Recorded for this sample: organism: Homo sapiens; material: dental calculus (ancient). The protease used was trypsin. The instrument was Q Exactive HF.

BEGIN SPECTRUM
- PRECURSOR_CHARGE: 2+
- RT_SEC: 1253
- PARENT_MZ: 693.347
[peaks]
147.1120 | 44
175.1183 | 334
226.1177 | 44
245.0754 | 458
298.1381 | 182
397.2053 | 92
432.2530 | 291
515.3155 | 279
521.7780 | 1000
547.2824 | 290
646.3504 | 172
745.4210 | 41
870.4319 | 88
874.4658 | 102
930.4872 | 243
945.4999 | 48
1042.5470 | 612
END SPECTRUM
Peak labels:
175.1183,y1
432.2530,y3
547.2824,y4
646.3504,y5
745.4210,y6
874.4658,y7
945.4999,y8
1042.5470,y9
521.7780,y9 2+
245.0754,b2
298.1381,int PAE
397.2053,int VPAE
Best hit: EDVPAEVVDKER [99%]
PTMs: none
Chemical formula: C58H96N16O23
Theoretical neutral mass: 1384.6834 Da
Share of listed intensity explained: 84%
Bond coverage: 9 of 11
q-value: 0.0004
Measured neutral mass: 1384.679 Da
Residues the ladder does not order: E1-D2, K10-E11